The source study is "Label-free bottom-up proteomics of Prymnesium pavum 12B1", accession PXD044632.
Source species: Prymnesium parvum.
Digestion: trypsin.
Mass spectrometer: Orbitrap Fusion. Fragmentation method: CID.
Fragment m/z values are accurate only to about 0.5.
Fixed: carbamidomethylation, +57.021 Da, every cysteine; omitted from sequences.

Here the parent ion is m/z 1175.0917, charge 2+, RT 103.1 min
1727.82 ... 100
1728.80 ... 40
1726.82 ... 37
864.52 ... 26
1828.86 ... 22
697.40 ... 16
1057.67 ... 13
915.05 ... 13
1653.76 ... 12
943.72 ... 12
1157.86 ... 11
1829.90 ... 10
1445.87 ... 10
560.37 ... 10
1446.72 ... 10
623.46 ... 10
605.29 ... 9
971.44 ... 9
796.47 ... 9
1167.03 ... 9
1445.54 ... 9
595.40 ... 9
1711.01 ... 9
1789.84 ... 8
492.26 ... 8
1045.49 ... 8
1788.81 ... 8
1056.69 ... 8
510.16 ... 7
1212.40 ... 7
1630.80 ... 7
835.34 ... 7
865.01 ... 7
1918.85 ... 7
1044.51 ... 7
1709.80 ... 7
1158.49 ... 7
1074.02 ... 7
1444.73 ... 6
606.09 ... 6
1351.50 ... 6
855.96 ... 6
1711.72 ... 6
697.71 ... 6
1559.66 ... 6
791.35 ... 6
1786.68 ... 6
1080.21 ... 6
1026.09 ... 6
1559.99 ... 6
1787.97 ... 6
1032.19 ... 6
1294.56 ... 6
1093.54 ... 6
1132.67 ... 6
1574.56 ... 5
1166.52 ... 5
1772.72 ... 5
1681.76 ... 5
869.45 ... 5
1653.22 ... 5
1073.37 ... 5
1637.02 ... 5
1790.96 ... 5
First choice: GFGFITPANGTDDLFVHQTAIK, probability 0.99
Matched intensity: 24% | Bonds covered: 10 of 21 | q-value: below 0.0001 | Taxon: Prymnesium parvum | Precursor neutral mass: 2348.169 Da | Residues whose order the peaks leave open: G1-G3, I5-T6, P7-A8, G10-D13, Q18-K22
Assignments:
* 560.37 = y5
* 595.40 = a6
* 605.29 = b6-H2O
* 623.46 = b6
* 697.40 = y6
* 791.35 = b8
* 796.47 = y7
* 943.72 = y8
* 971.44 = y18 2+
* 1044.51 = y19 2+
* 1045.49 = b11-H2O
* 1056.69 = y9
* 1444.73 = y13
* 1709.80 = y16-NH3
* 1726.82 = y16